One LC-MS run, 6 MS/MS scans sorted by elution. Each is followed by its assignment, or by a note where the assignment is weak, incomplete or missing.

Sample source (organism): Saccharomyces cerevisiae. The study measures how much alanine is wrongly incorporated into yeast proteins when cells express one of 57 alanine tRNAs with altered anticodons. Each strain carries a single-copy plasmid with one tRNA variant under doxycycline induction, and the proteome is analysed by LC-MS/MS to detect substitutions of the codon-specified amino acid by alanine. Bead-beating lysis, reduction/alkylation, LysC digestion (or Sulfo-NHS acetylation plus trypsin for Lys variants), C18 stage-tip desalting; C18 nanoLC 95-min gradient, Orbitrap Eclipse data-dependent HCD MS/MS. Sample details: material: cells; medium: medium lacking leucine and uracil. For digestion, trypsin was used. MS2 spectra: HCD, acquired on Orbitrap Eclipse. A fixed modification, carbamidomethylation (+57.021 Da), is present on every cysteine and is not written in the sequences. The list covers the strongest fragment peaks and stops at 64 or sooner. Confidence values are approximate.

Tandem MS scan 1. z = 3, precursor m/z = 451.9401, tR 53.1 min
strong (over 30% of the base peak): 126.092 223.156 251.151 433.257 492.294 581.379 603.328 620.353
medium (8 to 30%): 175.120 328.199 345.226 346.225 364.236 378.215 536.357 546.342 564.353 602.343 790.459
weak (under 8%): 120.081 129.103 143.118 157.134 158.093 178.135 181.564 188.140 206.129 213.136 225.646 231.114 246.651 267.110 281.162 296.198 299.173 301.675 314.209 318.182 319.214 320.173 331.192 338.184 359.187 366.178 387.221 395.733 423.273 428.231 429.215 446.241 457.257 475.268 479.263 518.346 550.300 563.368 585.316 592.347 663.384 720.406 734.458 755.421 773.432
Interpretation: HILSIK(+42.01)QFK(+42.01)R
Confidence: 90%
Theoretical neutral mass: 1352.7929 Da
Intensity explained: 82%
Bond coverage: 7 of 9
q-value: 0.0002
Neutral mass: 1352.798 Da
Peak annotations:
imm F	120.081
imm K(ac)-NH3	126.092
imm K(ac)	143.118
y(1)-NH3	158.093
y(1)	175.120
a(2)	223.156
y(3)++	246.651
b(2)	251.151
int ILS-H2O	296.198
int K(+42.01)Q	299.173
int ILS	314.209
int FK(+42.01)	318.182
y(2)-NH3	328.199
y(2)	345.226
b(3)-H2O	346.225
b(3)	364.236
y(5)-NH3++	387.221
y(5)++	395.733
b(4)-H2O	433.257
int K(+42.01)QF	446.241
y(3)-NH3	475.268
y(3)	492.294
a(5)	536.357
b(5)-H2O	546.342
b(5)	564.353
y(4)-H2O	602.343
y(4)-NH3	603.328
y(4)	620.353
b(6)	734.458
y(5)-NH3	773.432
y(5)	790.459

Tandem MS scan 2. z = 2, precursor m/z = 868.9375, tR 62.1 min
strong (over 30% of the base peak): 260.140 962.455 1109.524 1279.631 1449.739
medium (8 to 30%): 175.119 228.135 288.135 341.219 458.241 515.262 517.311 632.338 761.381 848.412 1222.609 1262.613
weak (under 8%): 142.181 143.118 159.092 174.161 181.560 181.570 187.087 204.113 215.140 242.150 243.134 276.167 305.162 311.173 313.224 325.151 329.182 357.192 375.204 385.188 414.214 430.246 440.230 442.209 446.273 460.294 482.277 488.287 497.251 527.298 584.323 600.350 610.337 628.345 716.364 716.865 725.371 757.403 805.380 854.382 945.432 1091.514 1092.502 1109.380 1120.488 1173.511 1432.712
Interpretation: TWK(+42.01)GLFNSEDAK(+42.01)TR
Confidence: 90%
Theoretical neutral mass: 1735.8529 Da
Intensity explained: 88%
Bond coverage: 12 of 13
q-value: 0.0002
Neutral mass: 1735.860 Da
Peak annotations:
imm K(ac)	143.118
imm W	159.092
y(1)	175.119
int K(+42.01)G	228.135
int AK(+42.01)	242.150
a(2)	260.140
y(2)	276.167
b(2)	288.135
int K(+42.01)GL	341.219
int WK(+42.01)	357.192
int LFN	375.204
int WK(+42.01)G	414.214
a(3)	430.246
b(3)-H2O	440.230
y(3)	446.273
b(3)	458.241
int K(+42.01)GLF	488.287
b(4)-H2O	497.251
b(4)	515.262
y(4)	517.311
int WK(+42.01)GL	527.298
a(5)	600.350
b(5)-H2O	610.337
b(5)	628.345
y(5)	632.338
y(12)-H2O++	716.364
y(12)-NH3++	716.865
y(12)++	725.371
b(6)-H2O	757.403
y(6)	761.381
y(7)	848.412
y(8)-NH3	945.432
y(8)	962.455
y(9)-H2O	1091.514
y(9)-NH3	1092.502
y(9)	1109.524
y(10)	1222.609
y(11)-NH3	1262.613
y(11)	1279.631
y(12)-NH3	1432.712
y(12)	1449.739

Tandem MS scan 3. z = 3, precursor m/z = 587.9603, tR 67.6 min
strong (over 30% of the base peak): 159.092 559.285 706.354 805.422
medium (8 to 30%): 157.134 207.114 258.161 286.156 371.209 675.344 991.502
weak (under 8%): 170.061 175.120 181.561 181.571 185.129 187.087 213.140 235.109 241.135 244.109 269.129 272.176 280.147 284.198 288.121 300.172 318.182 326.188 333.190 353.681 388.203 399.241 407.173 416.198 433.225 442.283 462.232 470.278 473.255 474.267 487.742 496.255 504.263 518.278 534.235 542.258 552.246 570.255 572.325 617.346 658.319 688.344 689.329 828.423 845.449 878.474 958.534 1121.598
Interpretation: SFYGWYLK(+42.01)NSK(+42.01)ER
Confidence: 75%
Other contenders: other, 25%
Neutral mass: 1760.859 Da
Peak annotations:
imm W	159.092
y(1)	175.120
a(2)	207.114
b(2)	235.109
int YGW	407.173
y(3)	474.267
y(5)-NH3	658.319
y(5)	675.344
y(6)-NH3	828.423
y(6)	845.449
y(7)	958.534
y(8)	1121.598

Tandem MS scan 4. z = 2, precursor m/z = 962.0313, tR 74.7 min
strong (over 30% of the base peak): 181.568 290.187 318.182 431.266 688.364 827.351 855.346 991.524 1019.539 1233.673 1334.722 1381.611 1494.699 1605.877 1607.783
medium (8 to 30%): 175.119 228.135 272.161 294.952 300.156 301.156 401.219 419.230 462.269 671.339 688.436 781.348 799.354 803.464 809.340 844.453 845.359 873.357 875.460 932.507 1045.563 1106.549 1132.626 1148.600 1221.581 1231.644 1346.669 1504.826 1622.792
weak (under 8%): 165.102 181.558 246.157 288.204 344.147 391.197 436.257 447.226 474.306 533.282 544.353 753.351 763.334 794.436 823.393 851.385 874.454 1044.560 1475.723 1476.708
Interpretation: K(+42.01)FTK(+42.01)TTISEDTLSVLR
Confidence: 90%
Theoretical neutral mass: 1922.0361 Da
Intensity explained: 36%
Bond coverage: 12 of 15
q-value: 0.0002
Neutral mass: 1922.048 Da
Peak annotations:
y(1)	175.119
y(2)	288.204
a(2)	290.187
b(2)-NH3	301.156
b(2)	318.182
b(3)-H2O	401.219
b(3)	419.230
y(4)	474.306
y(6)	688.436
y(14)-H2O++	794.436
y(7)	803.464
y(8)	932.507
y(9)	1019.539
y(10)	1132.626
y(11)	1233.673
y(12)	1334.722
y(13)	1504.826
y(14)	1605.877

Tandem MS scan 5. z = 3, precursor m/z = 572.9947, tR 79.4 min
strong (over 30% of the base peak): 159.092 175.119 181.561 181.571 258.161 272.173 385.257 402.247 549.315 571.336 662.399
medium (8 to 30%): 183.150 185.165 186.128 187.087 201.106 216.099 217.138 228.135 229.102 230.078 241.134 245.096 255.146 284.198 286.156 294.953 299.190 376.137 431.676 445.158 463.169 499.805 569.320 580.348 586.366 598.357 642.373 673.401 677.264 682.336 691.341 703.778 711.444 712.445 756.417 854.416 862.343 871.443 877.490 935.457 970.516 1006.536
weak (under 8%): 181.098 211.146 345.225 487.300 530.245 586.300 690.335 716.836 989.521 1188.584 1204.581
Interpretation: LK(+42.01)LNSLESQIFGK(+42.01)R
Confidence: 90%
Theoretical neutral mass: 1715.9570 Da
Intensity explained: 24%
Bond coverage: 9 of 13
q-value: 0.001
Neutral mass: 1715.962 Da
Peak annotations:
y(1)	175.119
b(2)	284.198
y(2)	345.225
y(3)	402.247
y(4)	549.315
b(5)-H2O	580.348
b(5)	598.357
y(5)	662.399
b(6)	711.444
y(7)	877.490
y(8)	1006.536

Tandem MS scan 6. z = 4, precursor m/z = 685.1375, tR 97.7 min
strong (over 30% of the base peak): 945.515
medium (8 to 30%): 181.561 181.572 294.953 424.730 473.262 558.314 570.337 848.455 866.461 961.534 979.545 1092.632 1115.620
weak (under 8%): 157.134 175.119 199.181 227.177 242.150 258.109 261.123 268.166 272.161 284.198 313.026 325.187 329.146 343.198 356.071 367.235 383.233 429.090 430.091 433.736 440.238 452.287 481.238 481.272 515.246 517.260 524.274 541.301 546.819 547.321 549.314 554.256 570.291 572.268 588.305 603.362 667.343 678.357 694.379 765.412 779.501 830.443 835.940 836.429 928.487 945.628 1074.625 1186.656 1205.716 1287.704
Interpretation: SPEPIK(+42.01)ATLILASSTAK(+42.01)PK(+42.01)ENLFR
Confidence: 85%
Other contenders: other, 15%
Theoretical neutral mass: 2736.5062 Da
Intensity explained: 69%
Bond coverage: 15 of 23
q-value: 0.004
Neutral mass: 2736.521 Da
Peak annotations:
y(1)	175.119
int LI-CO	199.181
int LI	227.177
int K(+42.01)A	242.150
int K(+42.01)P	268.166
int LAS	272.161
int IK(+42.01)	284.198
int K(+42.01)AT-H2O	325.187
int K(+42.01)AT	343.198
y(6)++	424.730
b(8)++	433.736
int PIK(+42.01)A	452.287
y(7)++	473.262
b(9)-H2O++	481.272
b(5)	524.274
b(10)++	546.819
b(10)++ iso1	547.321
y(4)	549.314
y(8)++	558.314
b(11)++	603.362
y(5)	678.357
b(6)	694.379
b(7)	765.412
y(6)-H2O	830.443
y(6)	848.455
b(8)	866.461
y(7)-NH3	928.487
y(7)	945.515
b(9)-H2O	961.534
b(9)	979.545
b(10)-H2O	1074.625
b(10)	1092.632
y(8)	1115.620
y(9)	1186.656
b(11)	1205.716
y(10)	1287.704